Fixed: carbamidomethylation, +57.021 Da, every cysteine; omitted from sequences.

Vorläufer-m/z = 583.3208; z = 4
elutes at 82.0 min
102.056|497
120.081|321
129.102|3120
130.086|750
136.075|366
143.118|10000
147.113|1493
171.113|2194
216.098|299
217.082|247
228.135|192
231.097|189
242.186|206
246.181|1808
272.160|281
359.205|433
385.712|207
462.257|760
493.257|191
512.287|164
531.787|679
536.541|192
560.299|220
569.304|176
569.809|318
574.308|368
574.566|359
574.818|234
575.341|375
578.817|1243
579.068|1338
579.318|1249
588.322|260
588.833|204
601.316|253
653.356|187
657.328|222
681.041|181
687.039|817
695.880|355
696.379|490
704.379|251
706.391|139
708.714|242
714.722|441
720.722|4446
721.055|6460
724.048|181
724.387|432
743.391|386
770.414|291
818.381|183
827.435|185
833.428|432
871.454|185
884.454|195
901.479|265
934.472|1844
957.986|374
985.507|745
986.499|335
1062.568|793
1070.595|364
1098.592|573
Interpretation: GLTTRPGSGLTNIKTEEISEVK
Confidence: secure, 99%
Elemental formula: C99H172N28O36 | Theoretical neutral mass: 2329.2489 Da | Precursor mass error: +2.2 ppm | Taxon: Mus musculus | Measured neutral mass: 2329.254 Da | Order not shown by the fragments: G1-L2, P6-S8, T11-I13, S19-E20
Labelled peaks:
102.056,imm(E)
129.102,y1-H2O
130.086,y1-NH3
143.118,a2
147.113,y1
171.113,b2
216.098,internal TN
217.082,internal SE
228.135,internal NI
231.097,internal TE
242.186,internal IK
246.181,y2
272.160,b3
359.205,internal TTR
385.712,b8++
462.257,y4
512.287,b5-NH3
531.787,y9++
569.304,b12-H2O++
575.341,y5
578.817,precursor-H2O++++
579.068,precursor-NH3++++
579.318,y10-H2O++
601.316,y17+++
653.356,y18+++
687.039,y19+++
695.880,y12++
696.379,y12++ isotope
704.379,y6
720.722,y20+++
721.055,y20+++ isotope
770.414,b8
827.435,b9
833.428,y7
901.479,y17++
934.472,y8
1062.568,y9

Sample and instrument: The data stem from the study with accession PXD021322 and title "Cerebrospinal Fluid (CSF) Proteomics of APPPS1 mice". Source organism: Mus musculus. Experimental condition: material: cerebrospinal fluid; time: adult. Protein cleavage by trypsin. Spectra were acquired by HCD fragmentation; the instrument was Q Exactive.